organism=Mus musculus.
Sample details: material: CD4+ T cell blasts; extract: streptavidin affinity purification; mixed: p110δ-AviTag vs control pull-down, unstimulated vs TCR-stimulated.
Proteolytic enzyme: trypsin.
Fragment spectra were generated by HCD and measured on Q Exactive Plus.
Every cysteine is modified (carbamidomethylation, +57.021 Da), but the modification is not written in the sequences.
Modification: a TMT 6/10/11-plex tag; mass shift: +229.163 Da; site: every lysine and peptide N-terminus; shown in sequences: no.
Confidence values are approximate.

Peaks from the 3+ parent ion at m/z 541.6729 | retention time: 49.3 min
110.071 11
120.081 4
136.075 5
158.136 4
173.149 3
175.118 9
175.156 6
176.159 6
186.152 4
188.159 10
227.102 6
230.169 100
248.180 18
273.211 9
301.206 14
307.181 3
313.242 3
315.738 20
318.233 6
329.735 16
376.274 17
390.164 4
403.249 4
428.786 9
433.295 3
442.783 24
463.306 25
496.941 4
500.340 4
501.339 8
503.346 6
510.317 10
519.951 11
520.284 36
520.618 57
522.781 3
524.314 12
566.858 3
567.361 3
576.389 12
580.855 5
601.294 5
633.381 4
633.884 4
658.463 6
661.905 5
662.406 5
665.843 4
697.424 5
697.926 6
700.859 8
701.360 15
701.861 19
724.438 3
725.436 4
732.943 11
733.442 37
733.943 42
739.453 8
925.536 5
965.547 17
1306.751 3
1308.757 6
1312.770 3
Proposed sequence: AKPEYISK, probability 0.99
Modified residues: only the fixed ones
Chemical formula: C67[13C]12H130N13[15N]3O19
Calculated mass: 1622.0012 Da
Error: -2.7 ppm
Cleavages seen: 6 of 7
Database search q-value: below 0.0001
Measured neutral mass: 1621.997 Da
Residues the ladder does not order: P3-E4
Annotated peaks: Imm-Y at 136.075 | intact tag at 230.169 | a1+ at 273.211 | b1+ at 301.206 | b2++ at 329.735 | y1+ at 376.274 | internal PEY at 390.164 | b4++ at 442.783 | y2+ at 463.306 | b5++ at 524.314 | y3+ at 576.389 | b6++ at 580.855 | b2+ at 658.463 | y7++ at 661.905 | y7++ isotope at 662.406 | y4+ at 739.453 | y6+ at 965.547